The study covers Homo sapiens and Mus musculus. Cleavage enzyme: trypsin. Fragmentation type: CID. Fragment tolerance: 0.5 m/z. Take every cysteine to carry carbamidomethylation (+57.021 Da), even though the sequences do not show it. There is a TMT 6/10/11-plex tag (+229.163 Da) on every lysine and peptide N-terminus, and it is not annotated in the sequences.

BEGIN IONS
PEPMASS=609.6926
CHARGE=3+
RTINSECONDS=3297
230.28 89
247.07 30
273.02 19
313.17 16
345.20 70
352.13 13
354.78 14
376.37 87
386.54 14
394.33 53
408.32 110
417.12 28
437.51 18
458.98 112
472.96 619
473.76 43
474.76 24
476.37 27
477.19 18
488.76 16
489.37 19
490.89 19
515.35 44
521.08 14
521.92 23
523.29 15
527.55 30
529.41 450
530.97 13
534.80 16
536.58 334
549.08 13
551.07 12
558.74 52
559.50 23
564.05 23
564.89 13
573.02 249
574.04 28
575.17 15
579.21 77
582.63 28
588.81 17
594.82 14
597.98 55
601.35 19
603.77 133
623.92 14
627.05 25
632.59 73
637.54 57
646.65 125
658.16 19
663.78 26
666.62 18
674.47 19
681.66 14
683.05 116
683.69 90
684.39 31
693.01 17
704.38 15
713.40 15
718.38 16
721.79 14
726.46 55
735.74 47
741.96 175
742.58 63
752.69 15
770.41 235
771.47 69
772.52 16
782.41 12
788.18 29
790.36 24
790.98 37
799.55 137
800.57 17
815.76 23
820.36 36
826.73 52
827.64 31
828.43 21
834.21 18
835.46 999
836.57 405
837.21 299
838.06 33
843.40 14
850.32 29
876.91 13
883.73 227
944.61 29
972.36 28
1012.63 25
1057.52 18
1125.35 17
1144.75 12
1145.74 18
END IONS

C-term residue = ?
Lysine (K)

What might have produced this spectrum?
#1 DKLELSFCK, almost certain, 99%

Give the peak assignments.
{"y(1)": 376.37, "y(2)": 536.58, "y(3)": 683.69, "y(4)": 770.41, "y(5)": 883.73, "y(6)": 1012.63, "y(8) 2+": 741.96, "b(1)": 345.20, "b(3)": 815.76, "b(3) 2+": 408.32, "b(4)": 944.61, "b(4) 2+": 472.96, "b(5) 2+": 529.41, "b(6) 2+": 573.02, "b(7) 2+": 646.65, "b(8) 2+": 726.46, "precursor-H2O 3+": 603.77, "y(4) isotope": 771.47}